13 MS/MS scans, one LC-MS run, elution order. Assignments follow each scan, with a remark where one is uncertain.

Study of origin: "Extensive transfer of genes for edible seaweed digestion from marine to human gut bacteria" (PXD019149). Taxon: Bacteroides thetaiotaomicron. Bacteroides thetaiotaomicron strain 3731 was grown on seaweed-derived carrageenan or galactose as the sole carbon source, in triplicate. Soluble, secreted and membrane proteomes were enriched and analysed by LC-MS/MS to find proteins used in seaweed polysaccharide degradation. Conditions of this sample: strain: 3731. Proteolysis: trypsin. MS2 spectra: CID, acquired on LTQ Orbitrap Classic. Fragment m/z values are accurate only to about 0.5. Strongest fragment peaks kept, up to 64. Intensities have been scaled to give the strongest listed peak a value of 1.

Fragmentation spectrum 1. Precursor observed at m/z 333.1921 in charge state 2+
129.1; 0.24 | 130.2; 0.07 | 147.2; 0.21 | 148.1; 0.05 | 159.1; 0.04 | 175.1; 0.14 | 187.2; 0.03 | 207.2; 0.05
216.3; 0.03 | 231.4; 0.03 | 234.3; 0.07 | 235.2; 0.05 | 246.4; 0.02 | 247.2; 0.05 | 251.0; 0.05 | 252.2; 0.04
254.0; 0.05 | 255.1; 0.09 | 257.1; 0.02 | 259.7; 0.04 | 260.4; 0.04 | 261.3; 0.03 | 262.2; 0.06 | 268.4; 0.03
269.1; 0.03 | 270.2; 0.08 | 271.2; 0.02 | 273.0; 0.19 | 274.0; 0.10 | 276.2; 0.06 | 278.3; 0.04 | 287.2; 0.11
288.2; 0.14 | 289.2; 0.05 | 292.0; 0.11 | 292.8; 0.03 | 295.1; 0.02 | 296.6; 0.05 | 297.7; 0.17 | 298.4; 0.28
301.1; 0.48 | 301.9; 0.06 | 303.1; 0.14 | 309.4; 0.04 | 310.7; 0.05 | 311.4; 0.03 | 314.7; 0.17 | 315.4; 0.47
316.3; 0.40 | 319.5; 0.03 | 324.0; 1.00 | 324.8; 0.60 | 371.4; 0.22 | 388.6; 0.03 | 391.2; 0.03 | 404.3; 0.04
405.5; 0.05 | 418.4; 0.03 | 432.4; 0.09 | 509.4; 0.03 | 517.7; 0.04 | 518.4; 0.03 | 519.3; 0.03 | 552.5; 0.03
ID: no confident match

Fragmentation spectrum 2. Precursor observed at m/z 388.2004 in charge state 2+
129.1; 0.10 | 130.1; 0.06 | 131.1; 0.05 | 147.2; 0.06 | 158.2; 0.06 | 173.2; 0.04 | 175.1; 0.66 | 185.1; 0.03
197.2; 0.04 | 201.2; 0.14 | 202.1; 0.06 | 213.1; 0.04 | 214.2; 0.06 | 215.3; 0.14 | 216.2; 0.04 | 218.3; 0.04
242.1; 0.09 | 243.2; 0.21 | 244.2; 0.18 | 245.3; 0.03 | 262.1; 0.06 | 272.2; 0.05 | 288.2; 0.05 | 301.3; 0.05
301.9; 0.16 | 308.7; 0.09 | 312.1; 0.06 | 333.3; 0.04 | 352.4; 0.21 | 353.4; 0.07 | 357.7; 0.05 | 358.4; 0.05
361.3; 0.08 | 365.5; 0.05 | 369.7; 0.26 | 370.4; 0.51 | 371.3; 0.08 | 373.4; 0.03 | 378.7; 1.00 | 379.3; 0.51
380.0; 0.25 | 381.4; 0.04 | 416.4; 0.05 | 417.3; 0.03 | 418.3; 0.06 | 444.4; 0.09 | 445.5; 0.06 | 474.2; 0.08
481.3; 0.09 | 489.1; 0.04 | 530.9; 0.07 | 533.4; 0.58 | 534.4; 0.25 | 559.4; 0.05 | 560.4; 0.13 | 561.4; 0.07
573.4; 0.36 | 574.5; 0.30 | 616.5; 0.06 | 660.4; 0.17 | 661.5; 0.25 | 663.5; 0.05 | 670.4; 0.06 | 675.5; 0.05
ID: none found

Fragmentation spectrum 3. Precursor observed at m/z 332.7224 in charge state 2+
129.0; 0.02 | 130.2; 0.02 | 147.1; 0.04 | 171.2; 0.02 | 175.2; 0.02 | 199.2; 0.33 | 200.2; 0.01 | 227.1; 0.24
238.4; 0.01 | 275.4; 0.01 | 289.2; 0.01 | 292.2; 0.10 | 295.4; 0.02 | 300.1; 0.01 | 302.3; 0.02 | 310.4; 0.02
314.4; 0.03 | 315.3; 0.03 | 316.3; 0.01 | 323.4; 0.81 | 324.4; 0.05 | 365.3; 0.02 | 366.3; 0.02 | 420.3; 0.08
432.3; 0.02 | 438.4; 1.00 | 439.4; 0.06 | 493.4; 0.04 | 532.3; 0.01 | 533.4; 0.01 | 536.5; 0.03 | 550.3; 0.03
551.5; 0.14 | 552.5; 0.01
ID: not identified

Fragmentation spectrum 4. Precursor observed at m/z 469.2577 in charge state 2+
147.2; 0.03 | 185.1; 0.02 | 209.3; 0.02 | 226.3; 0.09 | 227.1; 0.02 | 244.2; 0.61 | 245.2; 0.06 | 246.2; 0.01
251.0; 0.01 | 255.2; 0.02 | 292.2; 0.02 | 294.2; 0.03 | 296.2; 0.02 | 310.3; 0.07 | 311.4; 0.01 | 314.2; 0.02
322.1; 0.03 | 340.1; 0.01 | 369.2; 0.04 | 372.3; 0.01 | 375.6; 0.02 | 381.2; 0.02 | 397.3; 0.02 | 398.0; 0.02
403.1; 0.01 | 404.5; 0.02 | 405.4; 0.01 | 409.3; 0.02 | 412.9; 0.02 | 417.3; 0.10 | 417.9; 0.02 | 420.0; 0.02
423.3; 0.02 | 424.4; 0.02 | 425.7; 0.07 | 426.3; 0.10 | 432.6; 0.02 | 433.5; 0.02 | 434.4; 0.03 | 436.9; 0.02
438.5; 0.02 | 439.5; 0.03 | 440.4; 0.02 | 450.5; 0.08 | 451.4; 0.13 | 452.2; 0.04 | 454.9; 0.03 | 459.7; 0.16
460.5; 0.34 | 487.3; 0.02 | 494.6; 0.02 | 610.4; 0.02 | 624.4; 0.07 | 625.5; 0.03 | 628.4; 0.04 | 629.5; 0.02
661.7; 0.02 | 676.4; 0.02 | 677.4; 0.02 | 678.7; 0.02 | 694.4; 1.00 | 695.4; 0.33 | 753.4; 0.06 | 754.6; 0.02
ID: VTIHQDPK (probable)
Calculated mass: 936.5029 Da
Order taken from the database: V1-T2, Q5-D6
Assigned peaks:
694.4,b6
244.2,y2
460.5,p-H2O++
695.4,b6 isotope
451.4,b4
226.3,y2-H2O or b4++
624.4,y5
369.2,y6++
452.2,b4 isotope
625.5,y5 isotope
147.2,y1
423.3,a4
487.3,y4

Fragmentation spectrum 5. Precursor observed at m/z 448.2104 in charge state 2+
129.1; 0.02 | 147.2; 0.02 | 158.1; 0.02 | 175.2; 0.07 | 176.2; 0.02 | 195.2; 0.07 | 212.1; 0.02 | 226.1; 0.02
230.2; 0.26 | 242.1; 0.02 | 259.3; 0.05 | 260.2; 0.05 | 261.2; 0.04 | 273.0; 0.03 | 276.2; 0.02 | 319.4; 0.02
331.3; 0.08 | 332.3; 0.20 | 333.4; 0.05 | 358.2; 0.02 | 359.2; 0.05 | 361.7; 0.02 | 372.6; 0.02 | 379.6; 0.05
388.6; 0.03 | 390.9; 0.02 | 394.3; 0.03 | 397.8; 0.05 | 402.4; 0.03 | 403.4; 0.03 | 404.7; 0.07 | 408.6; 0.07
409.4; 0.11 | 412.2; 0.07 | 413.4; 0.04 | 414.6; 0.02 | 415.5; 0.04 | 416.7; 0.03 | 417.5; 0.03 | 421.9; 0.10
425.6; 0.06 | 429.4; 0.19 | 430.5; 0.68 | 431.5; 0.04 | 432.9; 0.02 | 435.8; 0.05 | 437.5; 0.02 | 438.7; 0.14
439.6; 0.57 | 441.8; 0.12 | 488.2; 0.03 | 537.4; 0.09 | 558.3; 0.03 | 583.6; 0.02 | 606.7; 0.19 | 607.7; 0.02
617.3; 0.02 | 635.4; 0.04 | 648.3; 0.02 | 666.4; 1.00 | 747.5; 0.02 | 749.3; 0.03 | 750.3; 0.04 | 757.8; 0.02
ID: TQEEFNK (probable)
Calculated mass: 894.4083 Da
Order taken from the database: none
Assigned peaks:
666.4,y5
439.6,p-H2O++
230.2,b2
537.4,y4
331.3,a3
397.8,y6++
359.2,b3
261.2,y2
635.4,b5
488.2,b4
749.3,b6
212.1,b2-H2O
617.3,b5-H2O
648.3,y5-H2O
147.2,y1

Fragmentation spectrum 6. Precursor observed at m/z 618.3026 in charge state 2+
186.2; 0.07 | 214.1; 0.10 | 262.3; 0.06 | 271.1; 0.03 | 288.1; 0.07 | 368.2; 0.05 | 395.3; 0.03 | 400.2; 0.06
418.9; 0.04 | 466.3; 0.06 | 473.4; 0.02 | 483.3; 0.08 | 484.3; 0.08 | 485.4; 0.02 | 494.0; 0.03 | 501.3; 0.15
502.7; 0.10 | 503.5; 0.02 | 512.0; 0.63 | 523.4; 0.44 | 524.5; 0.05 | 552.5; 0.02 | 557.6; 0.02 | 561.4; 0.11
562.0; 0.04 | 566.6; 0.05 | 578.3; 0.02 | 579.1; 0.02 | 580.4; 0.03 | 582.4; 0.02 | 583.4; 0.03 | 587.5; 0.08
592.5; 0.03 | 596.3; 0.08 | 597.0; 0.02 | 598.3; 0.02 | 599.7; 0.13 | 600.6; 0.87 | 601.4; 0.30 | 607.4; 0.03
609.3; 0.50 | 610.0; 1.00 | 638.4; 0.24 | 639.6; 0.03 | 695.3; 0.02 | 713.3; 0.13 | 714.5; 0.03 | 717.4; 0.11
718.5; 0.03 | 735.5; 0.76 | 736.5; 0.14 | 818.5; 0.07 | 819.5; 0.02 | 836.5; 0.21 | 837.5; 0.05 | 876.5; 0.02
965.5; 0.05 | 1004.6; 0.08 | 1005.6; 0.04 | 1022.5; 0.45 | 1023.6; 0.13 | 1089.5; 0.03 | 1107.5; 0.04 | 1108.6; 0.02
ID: none found

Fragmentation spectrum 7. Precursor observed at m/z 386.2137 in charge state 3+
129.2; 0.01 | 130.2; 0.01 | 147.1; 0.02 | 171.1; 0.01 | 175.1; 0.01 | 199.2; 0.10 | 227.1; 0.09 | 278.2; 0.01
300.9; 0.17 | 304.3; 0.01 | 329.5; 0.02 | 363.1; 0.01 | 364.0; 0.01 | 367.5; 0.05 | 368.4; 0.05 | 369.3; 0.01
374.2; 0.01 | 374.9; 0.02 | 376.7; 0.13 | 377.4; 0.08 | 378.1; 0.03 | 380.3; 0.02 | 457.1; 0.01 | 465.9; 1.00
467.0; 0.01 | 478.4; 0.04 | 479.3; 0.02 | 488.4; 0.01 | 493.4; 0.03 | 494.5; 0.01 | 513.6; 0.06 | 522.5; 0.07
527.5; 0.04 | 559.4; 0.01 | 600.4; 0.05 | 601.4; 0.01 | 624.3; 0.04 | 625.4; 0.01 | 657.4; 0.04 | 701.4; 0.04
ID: no reliable match

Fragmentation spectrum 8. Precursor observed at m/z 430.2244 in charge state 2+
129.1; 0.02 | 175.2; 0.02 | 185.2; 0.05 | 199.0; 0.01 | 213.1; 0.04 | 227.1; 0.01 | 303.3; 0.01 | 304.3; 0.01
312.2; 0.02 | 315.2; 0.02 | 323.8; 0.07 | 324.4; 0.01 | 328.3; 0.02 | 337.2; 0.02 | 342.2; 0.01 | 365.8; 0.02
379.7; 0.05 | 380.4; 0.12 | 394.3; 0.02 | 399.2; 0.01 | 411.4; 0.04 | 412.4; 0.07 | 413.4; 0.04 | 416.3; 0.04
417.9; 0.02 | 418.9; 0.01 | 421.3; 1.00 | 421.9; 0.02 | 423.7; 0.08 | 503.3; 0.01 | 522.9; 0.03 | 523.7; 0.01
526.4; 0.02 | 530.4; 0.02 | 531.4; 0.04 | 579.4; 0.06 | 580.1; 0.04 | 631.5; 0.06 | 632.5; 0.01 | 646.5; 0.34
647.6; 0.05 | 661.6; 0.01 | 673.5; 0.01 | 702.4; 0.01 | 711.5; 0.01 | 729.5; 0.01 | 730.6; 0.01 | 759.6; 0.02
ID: EGFLTHR (probable)
Calculated mass: 858.4348 Da
Order taken from the database: G2-H6
Assigned peaks:
421.3,p-H2O++
175.2,y1
365.8,y6++

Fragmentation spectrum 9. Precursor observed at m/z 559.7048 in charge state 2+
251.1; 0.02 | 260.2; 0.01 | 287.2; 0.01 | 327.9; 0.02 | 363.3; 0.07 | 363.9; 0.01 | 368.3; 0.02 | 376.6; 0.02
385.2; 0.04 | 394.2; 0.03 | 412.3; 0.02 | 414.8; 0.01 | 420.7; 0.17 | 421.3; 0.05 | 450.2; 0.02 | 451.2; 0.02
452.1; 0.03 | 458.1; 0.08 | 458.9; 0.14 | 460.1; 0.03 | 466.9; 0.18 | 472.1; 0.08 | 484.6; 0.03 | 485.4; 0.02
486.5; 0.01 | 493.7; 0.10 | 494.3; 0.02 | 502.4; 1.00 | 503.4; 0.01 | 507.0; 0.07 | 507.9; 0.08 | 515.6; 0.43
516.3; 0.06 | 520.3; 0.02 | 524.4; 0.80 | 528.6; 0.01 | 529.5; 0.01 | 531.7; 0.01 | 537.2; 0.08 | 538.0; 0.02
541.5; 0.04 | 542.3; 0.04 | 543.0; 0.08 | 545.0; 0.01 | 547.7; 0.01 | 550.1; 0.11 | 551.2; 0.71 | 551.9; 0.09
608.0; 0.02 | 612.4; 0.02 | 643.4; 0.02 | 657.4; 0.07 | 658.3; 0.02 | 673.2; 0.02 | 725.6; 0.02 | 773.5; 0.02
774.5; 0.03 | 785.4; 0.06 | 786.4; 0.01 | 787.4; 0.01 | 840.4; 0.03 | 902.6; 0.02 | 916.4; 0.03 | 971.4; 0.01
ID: unidentified

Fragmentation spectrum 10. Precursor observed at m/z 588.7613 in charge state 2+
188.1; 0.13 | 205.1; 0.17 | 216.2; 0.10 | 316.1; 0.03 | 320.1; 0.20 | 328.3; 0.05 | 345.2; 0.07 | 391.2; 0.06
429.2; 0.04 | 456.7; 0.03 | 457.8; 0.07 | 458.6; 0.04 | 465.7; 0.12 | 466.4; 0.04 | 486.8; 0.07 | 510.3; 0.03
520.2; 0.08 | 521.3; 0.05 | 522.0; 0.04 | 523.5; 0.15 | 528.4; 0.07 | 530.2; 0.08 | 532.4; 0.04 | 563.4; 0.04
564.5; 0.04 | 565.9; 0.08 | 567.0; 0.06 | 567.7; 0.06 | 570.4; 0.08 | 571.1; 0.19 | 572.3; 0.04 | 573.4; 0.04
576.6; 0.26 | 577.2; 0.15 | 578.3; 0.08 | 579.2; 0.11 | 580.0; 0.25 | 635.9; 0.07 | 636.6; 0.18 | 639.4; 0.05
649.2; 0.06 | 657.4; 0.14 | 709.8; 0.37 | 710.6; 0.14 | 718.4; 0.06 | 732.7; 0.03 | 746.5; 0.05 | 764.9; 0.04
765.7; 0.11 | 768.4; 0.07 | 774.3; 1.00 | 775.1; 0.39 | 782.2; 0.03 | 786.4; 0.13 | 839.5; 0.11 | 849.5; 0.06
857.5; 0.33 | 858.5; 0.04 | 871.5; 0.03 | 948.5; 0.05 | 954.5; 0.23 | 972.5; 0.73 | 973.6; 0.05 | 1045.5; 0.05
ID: EREIEEADW (probable)
Calculated mass: 1175.5095 Da
Order taken from the database: E1-I4
Assigned peaks:
972.5,b8
857.5,b7
580.0,p-H2O++
954.5,b8-H2O
320.1,y2
205.1,y1
657.4,b5
786.4,b6
188.1,y1-NH3
839.5,b7-H2O
520.2,y4
528.4,b4
768.4,b6-H2O
391.2,y3
649.2,y5
639.4,b5-H2O
973.6,b8 isotope
858.5,b7 isotope
510.3,b4-H2O

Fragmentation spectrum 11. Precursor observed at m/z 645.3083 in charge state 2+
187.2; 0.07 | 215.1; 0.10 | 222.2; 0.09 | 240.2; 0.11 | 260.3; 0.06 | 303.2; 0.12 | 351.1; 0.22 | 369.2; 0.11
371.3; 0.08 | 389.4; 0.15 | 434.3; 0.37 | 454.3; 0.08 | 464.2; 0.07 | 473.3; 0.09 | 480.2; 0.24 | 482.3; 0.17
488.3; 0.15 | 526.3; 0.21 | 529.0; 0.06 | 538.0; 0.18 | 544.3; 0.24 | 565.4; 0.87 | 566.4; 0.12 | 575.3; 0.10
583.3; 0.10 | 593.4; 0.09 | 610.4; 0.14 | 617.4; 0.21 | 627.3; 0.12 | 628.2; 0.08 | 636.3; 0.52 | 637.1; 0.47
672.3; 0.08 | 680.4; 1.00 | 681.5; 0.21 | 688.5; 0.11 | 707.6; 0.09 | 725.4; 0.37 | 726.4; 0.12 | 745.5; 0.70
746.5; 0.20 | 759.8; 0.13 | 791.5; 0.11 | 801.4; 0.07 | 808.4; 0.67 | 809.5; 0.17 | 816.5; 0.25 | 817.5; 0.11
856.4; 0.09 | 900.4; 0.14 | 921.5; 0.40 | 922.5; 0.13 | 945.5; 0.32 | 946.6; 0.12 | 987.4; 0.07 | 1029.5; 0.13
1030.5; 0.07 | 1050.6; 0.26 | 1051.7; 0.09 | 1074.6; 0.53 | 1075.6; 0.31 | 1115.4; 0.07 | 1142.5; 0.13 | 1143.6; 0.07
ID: [Gln->pyro-Glu]-QQEQIDLNYR (possible); [Gln->pyro-Glu]-QQEIQDLNYR (unlikely)
Assigned peaks, taking the likeliest candidate:
680.4,y5
565.4,y4
636.3,p-H2O++
921.5,y7
434.3,y3-H2O
725.4,b6
1050.6,y8
480.2,b4-NH3
351.1,b3-H2O
681.5,y5 isotope
610.4,b5
922.5,y7 isotope
726.4,b6 isotope
566.4,y4 isotope
240.2,b2
369.2,b3
593.4,b5-NH3
222.2,b2-H2O
1051.7,y8 isotope
1115.4,b9

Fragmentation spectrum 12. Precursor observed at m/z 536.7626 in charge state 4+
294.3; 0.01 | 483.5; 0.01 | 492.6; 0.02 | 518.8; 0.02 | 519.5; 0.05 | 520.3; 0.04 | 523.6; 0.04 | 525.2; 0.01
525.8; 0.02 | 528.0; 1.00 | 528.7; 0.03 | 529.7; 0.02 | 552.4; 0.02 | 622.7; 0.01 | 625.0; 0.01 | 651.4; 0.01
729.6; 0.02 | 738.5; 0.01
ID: none found

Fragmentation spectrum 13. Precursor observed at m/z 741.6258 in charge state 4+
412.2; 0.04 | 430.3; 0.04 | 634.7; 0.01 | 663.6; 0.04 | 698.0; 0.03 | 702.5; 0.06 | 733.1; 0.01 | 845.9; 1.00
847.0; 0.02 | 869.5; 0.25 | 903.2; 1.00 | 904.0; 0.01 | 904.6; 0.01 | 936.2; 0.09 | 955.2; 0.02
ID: TGVTAPAINVIENDKDYKVEMAAPGMTK (possible)
Assigned peaks:
903.2,y25+++
845.9,y23+++
869.5,y24+++
936.2,y26+++
412.2,b5-H2O
663.6,y12++
430.3,b5